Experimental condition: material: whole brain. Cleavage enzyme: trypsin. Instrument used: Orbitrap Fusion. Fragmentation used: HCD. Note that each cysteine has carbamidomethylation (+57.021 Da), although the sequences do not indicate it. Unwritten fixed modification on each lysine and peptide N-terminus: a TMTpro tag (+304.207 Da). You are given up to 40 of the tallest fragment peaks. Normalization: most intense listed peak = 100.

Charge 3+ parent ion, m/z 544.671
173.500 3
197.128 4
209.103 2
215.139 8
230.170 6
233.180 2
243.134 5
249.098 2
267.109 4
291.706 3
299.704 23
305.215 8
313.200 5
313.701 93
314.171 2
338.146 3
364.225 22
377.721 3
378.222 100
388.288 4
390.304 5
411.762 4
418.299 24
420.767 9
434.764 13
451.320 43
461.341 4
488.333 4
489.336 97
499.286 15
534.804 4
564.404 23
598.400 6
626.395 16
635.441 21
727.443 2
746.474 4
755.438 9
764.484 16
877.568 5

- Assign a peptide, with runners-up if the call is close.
  LAHEIEALK, secure

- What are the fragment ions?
  int. AH (209.103), int. EI-CO (215.139), int. EI (243.134), int. HE-H2O (249.098), int. HE (267.109), cleaved tag (305.215), b3(2+) (313.701), int. IEA (314.171), int. AHE (338.146), b4(2+) (378.222), a1 (390.304), b1 (418.299), b5(2+) (434.764), y1 (451.320), a2 (461.341), b2 (489.336), b6(2+) (499.286), b7(2+) (534.804), y2 (564.404), a3 (598.400), b3 (626.395), y3 (635.441), a4 (727.443), y4-H2O (746.474), b4 (755.438), y4 (764.484), y5 (877.568)

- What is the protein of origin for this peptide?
  Nardilysin (Nrdc, P47245), residues 1064 to 1072.